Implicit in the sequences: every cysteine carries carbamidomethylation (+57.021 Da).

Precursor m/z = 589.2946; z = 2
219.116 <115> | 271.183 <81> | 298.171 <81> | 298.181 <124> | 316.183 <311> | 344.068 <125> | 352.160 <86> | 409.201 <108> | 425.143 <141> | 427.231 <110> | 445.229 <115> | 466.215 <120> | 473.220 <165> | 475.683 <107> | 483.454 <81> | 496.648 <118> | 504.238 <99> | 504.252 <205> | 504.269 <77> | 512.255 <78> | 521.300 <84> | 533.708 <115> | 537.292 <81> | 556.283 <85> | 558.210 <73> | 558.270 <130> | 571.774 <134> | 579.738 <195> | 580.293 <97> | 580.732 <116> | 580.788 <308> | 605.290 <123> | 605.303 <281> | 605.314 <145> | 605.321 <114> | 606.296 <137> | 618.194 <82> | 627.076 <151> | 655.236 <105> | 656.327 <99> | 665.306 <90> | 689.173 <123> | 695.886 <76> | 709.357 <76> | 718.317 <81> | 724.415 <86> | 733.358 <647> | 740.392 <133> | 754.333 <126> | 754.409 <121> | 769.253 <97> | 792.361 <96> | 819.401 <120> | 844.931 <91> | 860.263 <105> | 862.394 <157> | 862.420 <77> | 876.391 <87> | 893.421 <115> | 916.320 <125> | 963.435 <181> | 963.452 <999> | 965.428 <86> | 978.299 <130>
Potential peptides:
* TITEQTAGNSR	firm, 99%
Modified residues: none | Molecular formula: C46H80N16O20 | Calculated monoisotopic mass: 1176.5735 Da | Mass error: +1.0 ppm | Bond coverage: 5 of 10 | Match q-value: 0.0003 | From protein: Isocitrate dehydrogenase (NADP(+)) (NEF87_000071, A0ABY6HMJ4) | Residues: 191-201 | Precursor neutral mass: 1176.575 Da
Annotation: 504.252 [y5]; 605.303 [y6]; 733.358 [y7]; 862.394 [y8]; 963.452 [y9]; 316.183 [b3]; 445.229 [b4]; 473.220 [y9-H2O 2+]; 298.171 [b3-H2O]; 656.327 [b6-H2O]; 580.293 [precursor-H2O 2+]; 580.788 [precursor-NH3 2+]

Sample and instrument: Organism of origin: Candidatus Lokiarchaeum ossiferum. Mild formaldehyde crosslinking, detergent lysis, anti-Lokiactin or IgG magnetic-bead IP; on-bead LysC/trypsin digestion, C18 StageTips; nanoLC (Aurora C18, 60 min gradient) on timsTOF HT in DDA-PASEF mode; FragPipe label-free quantification. Sample details: material: formaldehyde-crosslinked cell lysate; treatment: anti-Lokiactin antibody pull-down; extract: immunoprecipitation, on-bead digest. Digest: trypsin. Measurements were performed with timsTOF HT as the instrument.